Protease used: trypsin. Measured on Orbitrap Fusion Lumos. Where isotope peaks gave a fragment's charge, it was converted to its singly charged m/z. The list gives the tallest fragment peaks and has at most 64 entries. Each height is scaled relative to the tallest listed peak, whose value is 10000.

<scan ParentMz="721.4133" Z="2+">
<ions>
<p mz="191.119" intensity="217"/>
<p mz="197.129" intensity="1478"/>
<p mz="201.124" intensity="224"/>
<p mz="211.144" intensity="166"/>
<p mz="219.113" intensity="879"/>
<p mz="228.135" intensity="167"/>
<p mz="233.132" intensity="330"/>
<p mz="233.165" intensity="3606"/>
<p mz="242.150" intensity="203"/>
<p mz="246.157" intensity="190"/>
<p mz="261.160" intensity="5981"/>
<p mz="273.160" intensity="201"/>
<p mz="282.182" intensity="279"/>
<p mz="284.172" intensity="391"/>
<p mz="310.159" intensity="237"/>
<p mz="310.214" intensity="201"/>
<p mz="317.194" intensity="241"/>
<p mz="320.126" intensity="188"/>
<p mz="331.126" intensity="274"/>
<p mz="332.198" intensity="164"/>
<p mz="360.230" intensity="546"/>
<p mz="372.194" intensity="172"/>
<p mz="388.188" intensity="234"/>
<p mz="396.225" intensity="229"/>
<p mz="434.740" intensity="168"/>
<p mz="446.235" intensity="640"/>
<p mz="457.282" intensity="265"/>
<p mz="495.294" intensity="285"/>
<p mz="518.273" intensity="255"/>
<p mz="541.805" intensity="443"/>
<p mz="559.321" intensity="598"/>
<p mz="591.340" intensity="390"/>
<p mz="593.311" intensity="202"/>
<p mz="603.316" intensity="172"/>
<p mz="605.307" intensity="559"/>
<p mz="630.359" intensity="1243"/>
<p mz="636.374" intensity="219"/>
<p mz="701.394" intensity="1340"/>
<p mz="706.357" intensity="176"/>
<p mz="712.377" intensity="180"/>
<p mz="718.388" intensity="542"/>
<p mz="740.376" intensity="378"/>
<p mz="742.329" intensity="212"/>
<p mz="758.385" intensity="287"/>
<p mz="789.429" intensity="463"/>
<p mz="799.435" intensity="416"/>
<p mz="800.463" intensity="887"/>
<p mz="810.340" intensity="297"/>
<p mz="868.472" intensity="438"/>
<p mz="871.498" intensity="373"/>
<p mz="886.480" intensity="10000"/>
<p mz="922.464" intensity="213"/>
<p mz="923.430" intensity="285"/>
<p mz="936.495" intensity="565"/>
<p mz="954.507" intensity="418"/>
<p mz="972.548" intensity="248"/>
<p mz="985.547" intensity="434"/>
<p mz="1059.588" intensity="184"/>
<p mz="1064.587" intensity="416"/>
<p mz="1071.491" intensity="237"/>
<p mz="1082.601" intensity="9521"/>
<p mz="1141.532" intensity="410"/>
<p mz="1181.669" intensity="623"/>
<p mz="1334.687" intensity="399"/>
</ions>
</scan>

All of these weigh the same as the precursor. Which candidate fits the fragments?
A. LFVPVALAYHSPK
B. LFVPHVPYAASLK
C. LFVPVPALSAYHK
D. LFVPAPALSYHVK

Candidate C, LFVPVPALSAYHK. Matching the b and y ions to the spectrum gives 9 for A, 8 for B, 14 for C and 9 for D.

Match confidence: very strong
Fragment assignments: y8 at 886.48, y10 at 1082.60, b2 at 261.16, a2 at 233.17, int. VP at 197.13, y11 at 1181.67, y5 at 605.31, b3 at 360.23, y6 at 718.39, y7 at 789.43, y10^2 at 541.81, y8-18 at 868.47, y9 at 985.55, y10-18 at 1064.59, y2 at 284.17, y11^2 at 591.34, int. PAL at 282.18, b4 at 457.28, y4 at 518.27, int. LS at 201.12, int. PALSAY at 603.32, y8-18^2 at 434.74